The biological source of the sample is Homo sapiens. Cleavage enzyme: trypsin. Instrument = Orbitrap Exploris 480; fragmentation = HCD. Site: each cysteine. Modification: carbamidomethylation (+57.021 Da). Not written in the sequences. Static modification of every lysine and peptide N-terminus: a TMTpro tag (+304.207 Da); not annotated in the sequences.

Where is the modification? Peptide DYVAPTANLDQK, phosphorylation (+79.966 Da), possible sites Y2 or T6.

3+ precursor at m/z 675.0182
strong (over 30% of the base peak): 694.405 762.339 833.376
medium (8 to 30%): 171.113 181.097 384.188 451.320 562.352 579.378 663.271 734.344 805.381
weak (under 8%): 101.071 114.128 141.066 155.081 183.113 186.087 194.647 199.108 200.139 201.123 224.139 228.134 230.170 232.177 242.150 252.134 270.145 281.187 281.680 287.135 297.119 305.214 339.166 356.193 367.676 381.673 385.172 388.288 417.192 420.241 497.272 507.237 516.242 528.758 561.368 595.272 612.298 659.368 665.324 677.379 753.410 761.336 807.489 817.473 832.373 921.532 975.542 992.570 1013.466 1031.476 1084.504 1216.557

Evidence: b2 at 663.271, b3 at 762.339 and b4 at 833.376. Fits Y2. Does not fit T6. The answer is Y2, corresponding to DY(ph)VAPTANLDQK.

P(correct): 0.99
Interpreted peaks:
451.320 → y1
579.378 → y2
694.405 → y3
807.489 → y4
921.532 → y5
992.570 → y6
420.241 → b1
663.271 → b2
762.339 → b3
833.376 → b4
1031.476 → b6
1216.557 → b8
561.368 → y2-H2O
562.352 → y2-NH3
281.680 → y2-NH3++
677.379 → y3-NH3
975.542 → y6-NH3
1013.466 → b6-H2O
1084.504 → b7-H2O
734.344 → a3
805.381 → a4
171.113 → internal-VA
181.097 → internal-PT-H2O
186.087 → internal-AN
199.108 → internal-PT
200.139 → internal-NL-CO
228.134 → internal-NL
252.134 → internal-APT-H2O
270.145 → internal-APT
287.135 → internal-TAN
384.188 → internal-PTAN
497.272 → internal-PTANL
612.298 → internal-PTANLD
101.071 → imm(Q)
305.214 → cleaved tag